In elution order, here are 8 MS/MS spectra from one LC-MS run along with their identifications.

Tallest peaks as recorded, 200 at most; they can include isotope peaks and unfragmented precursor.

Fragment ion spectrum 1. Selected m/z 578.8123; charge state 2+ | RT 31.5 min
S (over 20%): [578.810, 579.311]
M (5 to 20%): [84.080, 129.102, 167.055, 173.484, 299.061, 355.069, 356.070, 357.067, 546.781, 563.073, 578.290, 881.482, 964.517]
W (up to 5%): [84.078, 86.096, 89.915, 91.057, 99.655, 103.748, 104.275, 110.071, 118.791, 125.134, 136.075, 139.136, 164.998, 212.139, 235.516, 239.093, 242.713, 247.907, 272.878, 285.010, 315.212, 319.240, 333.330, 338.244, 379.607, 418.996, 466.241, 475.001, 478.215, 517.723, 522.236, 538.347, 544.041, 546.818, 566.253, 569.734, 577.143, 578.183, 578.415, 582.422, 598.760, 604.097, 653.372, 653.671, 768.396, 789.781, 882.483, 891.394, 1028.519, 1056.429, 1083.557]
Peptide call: KM(ox)IDDRHIL
Confidence in the match: 0.90
Lower-ranked matches: none
Ion assignments: 84.080 [imm K-NH3], 86.096 [imm L/I], 110.071 [imm H], 212.139 [b2-CH4SO], 538.347 [y4], 578.810 [prec++], 579.311 [prec++ M+1], 653.372 [y5], 768.396 [y6], 881.482 [y7], 882.483 [y7 M+1], 964.517 [y8-CH4SO], 1028.519 [y8]

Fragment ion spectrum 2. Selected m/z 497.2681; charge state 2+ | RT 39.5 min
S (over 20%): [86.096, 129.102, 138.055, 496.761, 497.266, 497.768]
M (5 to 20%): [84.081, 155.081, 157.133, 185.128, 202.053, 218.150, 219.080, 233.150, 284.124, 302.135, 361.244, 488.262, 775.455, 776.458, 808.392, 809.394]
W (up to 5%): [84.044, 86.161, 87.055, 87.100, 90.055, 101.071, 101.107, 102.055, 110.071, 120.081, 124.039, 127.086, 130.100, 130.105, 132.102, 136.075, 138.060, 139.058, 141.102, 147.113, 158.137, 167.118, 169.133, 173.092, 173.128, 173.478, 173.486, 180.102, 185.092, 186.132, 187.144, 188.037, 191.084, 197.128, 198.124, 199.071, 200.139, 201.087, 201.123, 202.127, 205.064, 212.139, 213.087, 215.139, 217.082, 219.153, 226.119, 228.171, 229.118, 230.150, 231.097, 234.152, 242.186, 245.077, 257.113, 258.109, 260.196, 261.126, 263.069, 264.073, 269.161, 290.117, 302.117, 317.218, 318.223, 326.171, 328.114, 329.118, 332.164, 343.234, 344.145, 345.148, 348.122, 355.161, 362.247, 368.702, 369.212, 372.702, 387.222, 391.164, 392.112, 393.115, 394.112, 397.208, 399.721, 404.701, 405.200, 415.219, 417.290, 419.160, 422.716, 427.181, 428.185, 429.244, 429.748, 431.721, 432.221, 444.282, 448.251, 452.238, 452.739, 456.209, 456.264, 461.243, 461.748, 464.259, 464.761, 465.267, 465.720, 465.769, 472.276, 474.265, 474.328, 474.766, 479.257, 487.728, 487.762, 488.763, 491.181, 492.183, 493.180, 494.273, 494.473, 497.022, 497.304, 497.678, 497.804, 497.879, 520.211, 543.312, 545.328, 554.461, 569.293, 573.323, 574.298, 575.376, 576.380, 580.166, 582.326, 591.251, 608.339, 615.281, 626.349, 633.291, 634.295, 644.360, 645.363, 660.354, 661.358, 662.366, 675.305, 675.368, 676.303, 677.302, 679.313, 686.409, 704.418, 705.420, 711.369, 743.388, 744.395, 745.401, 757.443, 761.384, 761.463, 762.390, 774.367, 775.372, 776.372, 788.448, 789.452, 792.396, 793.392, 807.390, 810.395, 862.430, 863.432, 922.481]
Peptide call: AM(ox)AETLKTL
Confidence in the match: 0.99
Lower-ranked matches: none
Ion assignments: 84.044 [imm E-H2O], 84.081 [imm K-NH3], 86.096 [imm L/I], 87.100 [imm L/I M+1], 101.107 [imm K], 102.055 [imm E], 132.102 [y1], 155.081 [b2-CH4SO], 191.084 [a2], 215.139 [y2-H2O], 219.080 [b2], 226.119 [b3-CH4SO], 233.150 [y2], 234.152 [y2 M+1], 284.124 [internal AET-H2O], 290.117 [b3], 302.135 [internal AET], 343.234 [y3-H2O], 348.122 [internal M(ox)AE], 355.161 [b4-CH4SO], 361.244 [y3], 362.247 [y3 M+1], 391.164 [a4], 415.219 [internal AETL], 419.160 [b4], 422.716 [b8-H2O++], 429.748 [y8-CH4SO++], 431.721 [b8++], 432.221 [b8++ M+1], 444.282 [internal TLKT], 456.209 [b5-CH4SO], 461.748 [y8++], 465.267 [prec-CH4SO++], 465.769 [prec-CH4SO++ M+1], 472.276 [internal ETLK], 474.328 [y4], 488.262 [prec-H2O++], 488.763 [prec-H2O++ M+1], 497.266 [prec++], 497.768 [prec++ M+1], 520.211 [b5], 569.293 [b6-CH4SO], 575.376 [y5], 576.380 [y5 M+1], 615.281 [b6-H2O], 633.291 [b6], 634.295 [b6 M+1], 686.409 [y6-H2O], 704.418 [y6], 705.420 [y6 M+1], 757.443 [y7-H2O], 761.384 [b7], 762.390 [b7 M+1], 775.455 [y7], 776.458 [y7 M+1], 862.430 [b8], 863.432 [b8 M+1]
Likely interfering peptide: ALM(ox)DEVVKA (2+), giving 90.055 [y1], 185.128 [b2], 218.150 [y2], 317.218 [y3], 332.164 [b3], 545.328 [y5], 660.354 [y6], 675.305 [b6], 774.367 [b7], 807.390 [y7]

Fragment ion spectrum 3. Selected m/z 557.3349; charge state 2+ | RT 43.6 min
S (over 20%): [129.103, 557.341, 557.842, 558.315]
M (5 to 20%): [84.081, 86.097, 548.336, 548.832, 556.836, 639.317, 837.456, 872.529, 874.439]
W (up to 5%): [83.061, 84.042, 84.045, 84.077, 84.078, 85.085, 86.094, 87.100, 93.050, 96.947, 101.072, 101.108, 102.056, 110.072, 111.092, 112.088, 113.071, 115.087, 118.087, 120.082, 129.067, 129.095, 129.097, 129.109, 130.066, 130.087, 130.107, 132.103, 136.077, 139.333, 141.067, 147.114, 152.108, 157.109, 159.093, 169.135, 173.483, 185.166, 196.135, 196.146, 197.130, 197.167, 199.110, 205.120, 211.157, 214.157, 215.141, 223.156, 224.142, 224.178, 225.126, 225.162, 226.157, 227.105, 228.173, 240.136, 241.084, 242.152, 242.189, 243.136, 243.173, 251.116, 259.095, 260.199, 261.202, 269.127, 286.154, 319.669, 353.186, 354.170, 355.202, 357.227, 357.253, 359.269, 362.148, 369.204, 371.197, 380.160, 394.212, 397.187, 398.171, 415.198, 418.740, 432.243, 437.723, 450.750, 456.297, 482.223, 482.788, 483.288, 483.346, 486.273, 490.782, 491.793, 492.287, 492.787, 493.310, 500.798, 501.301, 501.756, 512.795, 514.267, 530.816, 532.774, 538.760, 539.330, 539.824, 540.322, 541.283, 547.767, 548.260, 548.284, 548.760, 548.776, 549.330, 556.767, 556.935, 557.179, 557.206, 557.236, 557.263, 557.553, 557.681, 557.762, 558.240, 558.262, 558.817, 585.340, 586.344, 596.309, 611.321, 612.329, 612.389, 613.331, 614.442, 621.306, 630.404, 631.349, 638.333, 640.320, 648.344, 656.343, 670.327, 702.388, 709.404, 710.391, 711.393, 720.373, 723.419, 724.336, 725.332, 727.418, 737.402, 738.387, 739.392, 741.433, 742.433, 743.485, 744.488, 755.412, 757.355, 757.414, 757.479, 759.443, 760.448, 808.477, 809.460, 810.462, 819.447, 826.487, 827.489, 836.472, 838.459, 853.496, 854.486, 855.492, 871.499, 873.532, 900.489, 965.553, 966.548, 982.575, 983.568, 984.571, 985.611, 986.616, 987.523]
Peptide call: QLEERVVKL
Confidence in the match: 0.99
Lower-ranked matches: none
Ion assignments: 84.045 [imm E-H2O], 84.081 [imm K-NH3], 85.085 [imm K-NH3 M+1], 86.097 [imm L/I], 87.100 [imm L/I M+1], 101.072 [a1], 101.108 [imm K], 102.056 [imm E], 112.088 [imm R-NH3], 132.103 [y1], 214.157 [a2], 215.141 [internal LE-CO], 224.142 [b2-H2O], 225.126 [b2-NH3], 228.173 [internal VK], 241.084 [internal EE-H2O], 242.152 [b2], 242.189 [y2-H2O], 243.136 [internal LE], 243.173 [y2-NH3], 259.095 [internal EE], 260.199 [y2], 261.202 [y2 M+1], 286.154 [internal ER], 319.669 [b5-H2O++], 353.186 [b3-H2O], 354.170 [b3-NH3], 359.269 [y3], 369.204 [b6-H2O++], 371.197 [b3], 397.187 [internal EER-H2O], 415.198 [internal EER], 418.740 [b7-H2O++], 482.788 [b8-H2O++], 483.288 [b8-H2O++ M+1], 483.346 [internal RVVK], 491.793 [b8++], 493.310 [y8++], 514.267 [internal EERV], 548.336 [prec-H2O++], 548.832 [prec-NH3++], 549.330 [prec-NH3++ M+1], 557.341 [prec++], 614.442 [y5], 638.333 [b5-H2O], 639.317 [b5-NH3], 640.320 [b5-NH3 M+1], 656.343 [b5], 727.418 [a6], 737.402 [b6-H2O], 738.387 [b6-NH3], 739.392 [b6-NH3 M+1], 743.485 [y6], 744.488 [y6 M+1], 755.412 [b6], 826.487 [a7], 827.489 [a7 M+1], 836.472 [b7-H2O], 837.456 [b7-NH3], 838.459 [b7-NH3 M+1], 854.486 [b7], 855.492 [b7 M+1], 872.529 [y7], 873.532 [y7 M+1], 965.553 [b8-NH3], 966.548 [b8-NH3 M+1], 982.575 [b8], 985.611 [y8], 986.616 [y8 M+1]

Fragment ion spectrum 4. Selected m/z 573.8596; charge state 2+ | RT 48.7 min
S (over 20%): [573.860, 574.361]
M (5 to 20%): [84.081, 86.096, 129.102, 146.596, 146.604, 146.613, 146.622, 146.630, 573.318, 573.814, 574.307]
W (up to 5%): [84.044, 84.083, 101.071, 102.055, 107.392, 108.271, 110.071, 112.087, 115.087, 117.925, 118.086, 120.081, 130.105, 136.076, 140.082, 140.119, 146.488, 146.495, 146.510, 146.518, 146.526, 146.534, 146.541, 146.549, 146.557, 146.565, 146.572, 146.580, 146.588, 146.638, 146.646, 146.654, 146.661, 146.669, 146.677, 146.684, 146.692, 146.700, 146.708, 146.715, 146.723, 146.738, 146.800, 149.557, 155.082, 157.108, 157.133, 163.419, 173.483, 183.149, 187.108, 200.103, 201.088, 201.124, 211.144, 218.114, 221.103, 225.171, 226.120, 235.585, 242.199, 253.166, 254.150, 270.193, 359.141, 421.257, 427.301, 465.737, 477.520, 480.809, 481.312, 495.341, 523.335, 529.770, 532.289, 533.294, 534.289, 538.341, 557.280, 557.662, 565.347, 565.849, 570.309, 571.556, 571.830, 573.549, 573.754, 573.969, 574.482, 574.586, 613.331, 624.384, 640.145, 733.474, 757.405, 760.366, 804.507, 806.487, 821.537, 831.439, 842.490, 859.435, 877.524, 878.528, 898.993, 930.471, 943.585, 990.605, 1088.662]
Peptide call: RLPGVPLARPA
Confidence in the match: 0.90
Lower-ranked matches: none
Ion assignments: 86.096 [imm L/I], 112.087 [imm R-NH3], 187.108 [y2], 242.199 [a2], 253.166 [b2-NH3], 270.193 [b2], 480.809 [b9++], 481.312 [b9++ M+1], 495.341 [a5], 523.335 [b5], 565.347 [prec-NH3++], 565.849 [prec-NH3++ M+1], 573.860 [prec++], 574.361 [prec++ M+1], 624.384 [y6], 733.474 [b7], 804.507 [b8], 877.524 [y9], 878.528 [y9 M+1], 943.585 [b9-NH3], 990.605 [y10]

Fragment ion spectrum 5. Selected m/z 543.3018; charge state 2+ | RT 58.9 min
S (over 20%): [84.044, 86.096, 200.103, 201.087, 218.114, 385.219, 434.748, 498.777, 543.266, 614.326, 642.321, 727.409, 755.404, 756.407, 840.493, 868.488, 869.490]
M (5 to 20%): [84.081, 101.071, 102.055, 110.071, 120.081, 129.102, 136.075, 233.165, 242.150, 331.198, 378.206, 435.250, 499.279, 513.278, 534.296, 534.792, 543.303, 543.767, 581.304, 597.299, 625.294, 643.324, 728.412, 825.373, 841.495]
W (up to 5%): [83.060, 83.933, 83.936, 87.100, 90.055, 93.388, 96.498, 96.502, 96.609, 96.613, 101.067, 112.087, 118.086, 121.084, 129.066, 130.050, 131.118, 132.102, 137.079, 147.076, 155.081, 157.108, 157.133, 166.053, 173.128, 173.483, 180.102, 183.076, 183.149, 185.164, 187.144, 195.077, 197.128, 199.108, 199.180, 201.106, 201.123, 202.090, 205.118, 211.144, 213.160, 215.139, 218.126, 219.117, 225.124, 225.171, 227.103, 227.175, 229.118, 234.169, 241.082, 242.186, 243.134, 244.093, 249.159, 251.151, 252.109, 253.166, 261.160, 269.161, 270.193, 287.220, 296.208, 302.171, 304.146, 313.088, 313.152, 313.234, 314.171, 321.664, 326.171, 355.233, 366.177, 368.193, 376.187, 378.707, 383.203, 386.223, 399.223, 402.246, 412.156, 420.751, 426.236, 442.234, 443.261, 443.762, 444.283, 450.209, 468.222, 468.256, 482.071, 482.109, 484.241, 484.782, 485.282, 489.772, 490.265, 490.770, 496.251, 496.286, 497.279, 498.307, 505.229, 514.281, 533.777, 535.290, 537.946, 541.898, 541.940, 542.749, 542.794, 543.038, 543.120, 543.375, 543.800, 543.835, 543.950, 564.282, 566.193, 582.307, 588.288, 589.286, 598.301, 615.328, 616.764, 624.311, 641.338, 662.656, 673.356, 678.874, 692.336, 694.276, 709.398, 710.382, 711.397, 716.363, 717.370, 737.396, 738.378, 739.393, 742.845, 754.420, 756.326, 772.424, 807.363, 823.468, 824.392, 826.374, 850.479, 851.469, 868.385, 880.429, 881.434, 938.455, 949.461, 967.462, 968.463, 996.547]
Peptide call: RLDQELLQA
Confidence in the match: 0.99
Lower-ranked matches: none
Ion assignments: 84.044 [imm E-H2O], 86.096 [imm L/I], 87.100 [imm L/I M+1], 90.055 [y1], 101.071 [imm Q], 102.055 [imm E], 112.087 [imm R-NH3], 199.180 [internal LL-CO], 200.103 [y2-H2O], 201.087 [y2-NH3], 201.106 [y2-H2O M+1], 201.123 [internal LD-CO], 202.090 [y2-NH3 M+1], 215.139 [internal EL-CO], 218.114 [y2], 219.117 [y2 M+1], 225.124 [internal EL-H2O], 227.175 [internal LL], 229.118 [internal LD], 242.150 [internal LQ], 243.134 [internal EL], 244.093 [internal DQ], 253.166 [b2-NH3], 270.193 [b2], 313.152 [b5-NH3++], 314.171 [y3-NH3], 321.664 [b5++], 331.198 [y3], 355.233 [internal LLQ], 368.193 [b3-NH3], 378.206 [b6++], 378.707 [b6++ M+1], 385.219 [b3], 386.223 [b3 M+1], 426.236 [b7-NH3++], 434.748 [b7++], 435.250 [b7++ M+1], 444.283 [y4], 485.282 [a4], 489.772 [b8-H2O++], 490.265 [b8-NH3++], 490.770 [b8-NH3++ M+1], 496.251 [b4-NH3], 498.777 [b8++], 499.279 [b8++ M+1], 513.278 [b4], 514.281 [b4 M+1], 534.296 [prec-H2O++], 534.792 [prec-NH3++], 535.290 [prec-NH3++ M+1], 543.303 [prec++], 543.800 [prec++ M+1], 614.326 [a5], 615.328 [a5 M+1], 624.311 [b5-H2O], 625.294 [b5-NH3], 642.321 [b5], 643.324 [b5 M+1], 727.409 [a6], 728.412 [a6 M+1], 737.396 [b6-H2O], 738.378 [b6-NH3], 755.404 [b6], 756.407 [b6 M+1], 840.493 [a7], 841.495 [a7 M+1], 850.479 [b7-H2O], 851.469 [b7-NH3], 868.488 [b7], 869.490 [b7 M+1], 996.547 [b8]

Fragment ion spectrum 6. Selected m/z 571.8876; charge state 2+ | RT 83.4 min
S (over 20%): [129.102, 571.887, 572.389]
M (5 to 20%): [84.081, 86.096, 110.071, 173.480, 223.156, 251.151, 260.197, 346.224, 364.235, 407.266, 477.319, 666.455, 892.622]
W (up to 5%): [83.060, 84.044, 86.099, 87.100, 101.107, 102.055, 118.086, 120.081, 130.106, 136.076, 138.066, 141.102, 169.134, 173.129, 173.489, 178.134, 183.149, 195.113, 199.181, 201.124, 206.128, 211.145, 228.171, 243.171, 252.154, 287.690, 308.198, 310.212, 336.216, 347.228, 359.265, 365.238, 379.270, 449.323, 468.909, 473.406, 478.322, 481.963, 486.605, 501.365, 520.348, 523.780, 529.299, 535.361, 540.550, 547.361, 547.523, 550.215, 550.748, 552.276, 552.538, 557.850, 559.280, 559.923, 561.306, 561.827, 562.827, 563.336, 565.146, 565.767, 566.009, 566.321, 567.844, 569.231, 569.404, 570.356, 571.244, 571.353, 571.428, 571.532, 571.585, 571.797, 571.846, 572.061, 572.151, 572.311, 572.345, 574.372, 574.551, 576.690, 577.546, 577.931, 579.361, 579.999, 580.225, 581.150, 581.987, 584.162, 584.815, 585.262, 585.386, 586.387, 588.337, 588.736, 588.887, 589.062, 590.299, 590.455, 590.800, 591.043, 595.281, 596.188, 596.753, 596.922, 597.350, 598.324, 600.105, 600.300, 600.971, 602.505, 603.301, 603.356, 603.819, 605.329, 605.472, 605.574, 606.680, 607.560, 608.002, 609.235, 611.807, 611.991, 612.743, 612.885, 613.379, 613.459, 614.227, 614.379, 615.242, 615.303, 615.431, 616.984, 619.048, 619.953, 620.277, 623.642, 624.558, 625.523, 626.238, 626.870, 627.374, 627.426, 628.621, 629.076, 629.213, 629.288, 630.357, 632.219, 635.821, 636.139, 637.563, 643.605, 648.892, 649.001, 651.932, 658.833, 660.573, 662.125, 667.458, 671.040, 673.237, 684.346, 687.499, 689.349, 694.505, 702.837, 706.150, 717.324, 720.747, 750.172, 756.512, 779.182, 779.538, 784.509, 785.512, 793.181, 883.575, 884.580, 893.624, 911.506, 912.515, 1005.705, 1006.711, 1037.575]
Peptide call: HLLLPPIVKL
Confidence in the match: 0.99
Lower-ranked matches: none
Ion assignments: 84.081 [imm K-NH3], 86.096 [imm L/I], 87.100 [imm L/I M+1], 101.107 [imm K], 110.071 [imm H], 183.149 [internal LP-CO], 195.113 [internal PP], 211.145 [internal LP], 223.156 [a2], 228.171 [internal VK], 243.171 [y2-NH3], 251.151 [b2], 252.154 [b2 M+1], 260.197 [y2], 287.690 [b5++], 308.198 [internal LPP], 310.212 [internal PIV], 336.216 [b6++], 346.224 [b3-H2O], 347.228 [b3-H2O M+1], 359.265 [y3], 364.235 [b3], 365.238 [b3 M+1], 407.266 [internal PPIV], 449.323 [a4], 477.319 [b4], 478.322 [b4 M+1], 535.361 [internal PPIVK], 569.404 [y5], 571.887 [prec++], 574.372 [b5], 666.455 [y6], 667.458 [y6 M+1], 756.512 [a7], 779.538 [y7], 784.509 [b7], 785.512 [b7 M+1], 883.575 [b8], 884.580 [b8 M+1], 892.622 [y8], 893.624 [y8 M+1], 1005.705 [y9], 1006.711 [y9 M+1]

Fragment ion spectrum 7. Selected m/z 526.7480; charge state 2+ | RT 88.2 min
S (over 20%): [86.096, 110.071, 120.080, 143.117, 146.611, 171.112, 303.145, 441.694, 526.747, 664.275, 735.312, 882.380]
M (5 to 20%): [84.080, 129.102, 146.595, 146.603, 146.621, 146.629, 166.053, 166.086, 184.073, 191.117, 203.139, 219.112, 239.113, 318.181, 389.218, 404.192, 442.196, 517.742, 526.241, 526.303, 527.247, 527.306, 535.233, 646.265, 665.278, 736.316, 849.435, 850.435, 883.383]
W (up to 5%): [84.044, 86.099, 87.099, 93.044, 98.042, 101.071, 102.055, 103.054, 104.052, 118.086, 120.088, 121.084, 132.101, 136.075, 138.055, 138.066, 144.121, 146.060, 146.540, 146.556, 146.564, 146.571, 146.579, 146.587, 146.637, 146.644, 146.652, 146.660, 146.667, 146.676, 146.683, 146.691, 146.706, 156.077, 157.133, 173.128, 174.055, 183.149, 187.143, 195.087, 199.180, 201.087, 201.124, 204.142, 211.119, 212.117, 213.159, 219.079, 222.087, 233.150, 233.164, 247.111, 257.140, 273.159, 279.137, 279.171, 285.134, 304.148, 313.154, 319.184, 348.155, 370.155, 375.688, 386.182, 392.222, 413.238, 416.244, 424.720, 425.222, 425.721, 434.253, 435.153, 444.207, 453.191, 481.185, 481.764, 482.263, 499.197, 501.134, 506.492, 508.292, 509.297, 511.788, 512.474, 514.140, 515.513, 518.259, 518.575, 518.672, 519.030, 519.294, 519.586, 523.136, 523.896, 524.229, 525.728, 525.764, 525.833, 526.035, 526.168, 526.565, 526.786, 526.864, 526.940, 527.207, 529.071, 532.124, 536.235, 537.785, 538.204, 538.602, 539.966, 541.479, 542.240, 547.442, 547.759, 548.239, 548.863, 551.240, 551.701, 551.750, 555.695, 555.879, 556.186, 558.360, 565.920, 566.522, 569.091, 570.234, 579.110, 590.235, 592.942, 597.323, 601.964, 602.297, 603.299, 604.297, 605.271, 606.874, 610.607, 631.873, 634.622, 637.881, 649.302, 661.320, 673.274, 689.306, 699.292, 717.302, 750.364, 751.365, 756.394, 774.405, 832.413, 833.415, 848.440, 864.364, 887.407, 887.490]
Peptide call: GLFAEMTHF
Confidence in the match: 0.99
Lower-ranked matches: none
Ion assignments: 84.044 [imm E-H2O], 86.096 [imm L/I], 87.099 [imm L/I M+1], 102.055 [imm E], 104.052 [imm M], 110.071 [imm H], 120.080 [imm F], 121.084 [imm F M+1], 143.117 [a2], 144.121 [a2 M+1], 166.086 [y1], 171.112 [b2], 191.117 [internal FA-CO], 201.087 [internal AE], 211.119 [internal TH-CO], 219.112 [internal FA], 239.113 [internal TH], 285.134 [y2-H2O], 303.145 [y2], 304.148 [y2 M+1], 318.181 [b3], 319.184 [b3 M+1], 348.155 [internal FAE], 370.155 [internal MTH], 386.182 [y3-H2O], 389.218 [b4], 404.192 [y3], 441.694 [y7++], 442.196 [y7++ M+1], 444.207 [b8++], 499.197 [internal EMTH], 517.742 [prec-H2O++], 518.259 [b5], 526.747 [prec++], 535.233 [y4], 536.235 [y4 M+1], 646.265 [y5-H2O], 649.302 [b6], 664.275 [y5], 665.278 [y5 M+1], 717.302 [y6-H2O], 735.312 [y6], 736.316 [y6 M+1], 864.364 [y7-H2O], 882.380 [y7], 883.383 [y7 M+1], 887.407 [b8]

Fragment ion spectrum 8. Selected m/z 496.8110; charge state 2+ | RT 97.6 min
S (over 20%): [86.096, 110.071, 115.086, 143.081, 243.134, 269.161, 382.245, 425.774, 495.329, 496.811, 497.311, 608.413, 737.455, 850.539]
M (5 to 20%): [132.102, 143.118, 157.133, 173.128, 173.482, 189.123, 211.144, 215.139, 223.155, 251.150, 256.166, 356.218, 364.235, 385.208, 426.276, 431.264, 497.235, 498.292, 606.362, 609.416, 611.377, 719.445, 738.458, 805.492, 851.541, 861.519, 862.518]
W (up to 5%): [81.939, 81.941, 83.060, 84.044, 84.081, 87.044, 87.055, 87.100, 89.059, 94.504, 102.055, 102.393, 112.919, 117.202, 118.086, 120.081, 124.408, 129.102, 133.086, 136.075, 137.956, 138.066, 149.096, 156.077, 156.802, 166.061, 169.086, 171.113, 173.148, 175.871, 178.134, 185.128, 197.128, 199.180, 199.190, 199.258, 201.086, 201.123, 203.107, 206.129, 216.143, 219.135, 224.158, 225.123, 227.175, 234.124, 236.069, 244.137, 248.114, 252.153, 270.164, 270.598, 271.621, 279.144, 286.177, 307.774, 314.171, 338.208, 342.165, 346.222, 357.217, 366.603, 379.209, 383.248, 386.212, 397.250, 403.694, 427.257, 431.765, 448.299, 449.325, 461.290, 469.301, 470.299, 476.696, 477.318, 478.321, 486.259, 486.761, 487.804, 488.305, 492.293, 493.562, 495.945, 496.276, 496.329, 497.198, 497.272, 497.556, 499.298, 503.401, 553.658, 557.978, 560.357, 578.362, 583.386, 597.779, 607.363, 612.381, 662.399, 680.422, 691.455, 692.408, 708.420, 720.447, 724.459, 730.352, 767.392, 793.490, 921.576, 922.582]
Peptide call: AALELILHL
Confidence in the match: 0.99
Lower-ranked matches: none
Ion assignments: 84.044 [imm E-H2O], 86.096 [imm L/I], 87.100 [imm L/I M+1], 102.055 [imm E], 110.071 [imm H], 115.086 [a2], 132.102 [y1], 143.081 [b2], 157.133 [internal AL-CO], 185.128 [internal AL], 199.180 [internal LI-CO], 215.139 [internal LE-CO], 216.143 [internal LE-CO M+1], 225.123 [internal LE-H2O], 227.175 [internal LI], 243.134 [internal LE], 244.137 [internal LE M+1], 251.150 [y2-H2O], 252.153 [y2-H2O M+1], 256.166 [b3], 269.161 [y2], 270.164 [y2 M+1], 314.171 [internal ALE], 338.208 [internal LEL-H2O], 356.218 [internal LEL], 364.235 [y3-H2O], 382.245 [y3], 383.248 [y3 M+1], 385.208 [b4], 386.212 [b4 M+1], 425.774 [y7++], 426.276 [y7++ M+1], 427.257 [internal ALEL], 431.264 [b8++], 431.765 [b8++ M+1], 461.290 [y8++], 469.301 [internal LELI], 477.318 [y4-H2O], 478.321 [y4-H2O M+1], 487.804 [prec-H2O++], 488.305 [prec-H2O++ M+1], 496.811 [prec++], 583.386 [a6], 608.413 [y5], 609.416 [y5 M+1], 611.377 [b6], 612.381 [b6 M+1], 719.445 [y6-H2O], 720.447 [y6-H2O M+1], 724.459 [b7], 737.455 [y6], 738.458 [y6 M+1], 850.539 [y7], 851.541 [y7 M+1], 861.519 [b8], 921.576 [y8], 922.582 [y8 M+1]
Likely interfering peptide: SLLQHLIGL (2+), giving 189.123 [y2], 201.123 [b2], 692.408 [b6], 793.490 [y7], 805.492 [b7], 862.518 [b8]

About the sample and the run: Taxon: Homo sapiens. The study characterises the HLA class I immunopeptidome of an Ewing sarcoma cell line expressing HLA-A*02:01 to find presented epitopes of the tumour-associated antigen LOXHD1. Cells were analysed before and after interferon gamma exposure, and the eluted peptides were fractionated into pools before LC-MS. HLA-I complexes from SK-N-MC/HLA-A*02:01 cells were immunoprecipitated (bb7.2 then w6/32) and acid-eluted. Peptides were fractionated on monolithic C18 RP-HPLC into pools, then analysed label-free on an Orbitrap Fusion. Sample details: run type: fraction series; strain: SK-N-MC expressing HLA-A*02:01; material: cells; health: Ewing sarcoma; treatment: interferon gamma; dose: 100 IU/mL; time: 24 h; extract: HLA class I peptides (bb7.2 immunoprecipitation); fraction: 8. Enzyme: none (no digestion step). Instrument: Orbitrap Fusion; fragmentation: HCD.